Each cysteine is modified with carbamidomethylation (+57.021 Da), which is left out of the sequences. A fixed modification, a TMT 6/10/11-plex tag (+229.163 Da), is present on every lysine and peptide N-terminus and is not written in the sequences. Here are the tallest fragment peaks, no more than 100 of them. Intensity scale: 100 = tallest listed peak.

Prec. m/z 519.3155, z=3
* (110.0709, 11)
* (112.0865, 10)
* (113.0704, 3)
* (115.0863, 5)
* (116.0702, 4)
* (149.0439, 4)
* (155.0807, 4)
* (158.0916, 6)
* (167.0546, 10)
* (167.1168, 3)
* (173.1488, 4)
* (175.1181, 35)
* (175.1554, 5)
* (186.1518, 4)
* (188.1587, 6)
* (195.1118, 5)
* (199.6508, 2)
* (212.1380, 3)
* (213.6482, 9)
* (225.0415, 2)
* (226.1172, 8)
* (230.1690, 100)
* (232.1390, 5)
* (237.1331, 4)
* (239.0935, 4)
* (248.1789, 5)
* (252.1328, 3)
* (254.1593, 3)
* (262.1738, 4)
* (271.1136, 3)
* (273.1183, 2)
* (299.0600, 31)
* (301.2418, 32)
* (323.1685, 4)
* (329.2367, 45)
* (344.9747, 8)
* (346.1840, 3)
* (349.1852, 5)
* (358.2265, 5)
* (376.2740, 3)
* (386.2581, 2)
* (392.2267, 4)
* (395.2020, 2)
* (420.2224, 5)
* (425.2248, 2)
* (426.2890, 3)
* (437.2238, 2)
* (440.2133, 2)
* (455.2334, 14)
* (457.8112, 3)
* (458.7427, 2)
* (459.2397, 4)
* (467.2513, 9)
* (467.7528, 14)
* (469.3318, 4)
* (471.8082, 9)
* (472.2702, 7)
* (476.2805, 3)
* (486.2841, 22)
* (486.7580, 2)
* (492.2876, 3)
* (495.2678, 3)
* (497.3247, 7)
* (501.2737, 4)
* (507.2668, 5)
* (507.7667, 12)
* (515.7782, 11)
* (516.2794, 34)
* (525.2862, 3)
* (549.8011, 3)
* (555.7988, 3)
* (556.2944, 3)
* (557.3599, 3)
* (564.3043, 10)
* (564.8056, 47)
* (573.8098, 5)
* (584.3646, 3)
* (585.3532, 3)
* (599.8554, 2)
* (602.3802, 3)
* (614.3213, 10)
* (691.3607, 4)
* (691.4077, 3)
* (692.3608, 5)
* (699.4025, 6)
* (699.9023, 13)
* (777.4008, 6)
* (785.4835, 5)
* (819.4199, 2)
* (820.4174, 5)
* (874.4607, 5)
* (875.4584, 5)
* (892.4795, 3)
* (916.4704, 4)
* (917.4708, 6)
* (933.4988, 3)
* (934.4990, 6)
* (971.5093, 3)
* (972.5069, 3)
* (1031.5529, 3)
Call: QNIKPQVDR
Est. probability: 0.90
Mods: only the fixed ones; Chemical formula: C62[13C]8H120N18[15N]2O19; Theoretical neutral mass: 1554.9248 Da; Mass error: -0.1 ppm; Explained intensity: 26%; Backbone bonds with an ion: 6 of 8; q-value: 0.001; Source protein: Adenosylhomocysteinase (CHLRE_03g204250v5, A8IXE0); Organism: Chlamydomonas reinhardtii; Observed mass: 1554.925 Da
Explained peaks: {"175.1181": "y1+", "195.1118": "y3++", "614.3213": "y5+", "599.8554": "y8++", "358.2265": "b1+", "472.2702": "b2+", "585.3532": "b3+", "471.8082": "b4++", "584.3646": "b6++", "691.4077": "b8++", "158.0916": "y1-NH3+", "273.1183": "y2-NH3+", "557.3599": "a3+", "112.0865": "imm R-NH3", "230.1690": "intact tag"}

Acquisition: Derived from Chlamydomonas reinhardtii. Recorded for this sample: method: TMT 6-plex, Q Exactive Plus. The protease here was trypsin. MS2 fragmentation method: HCD.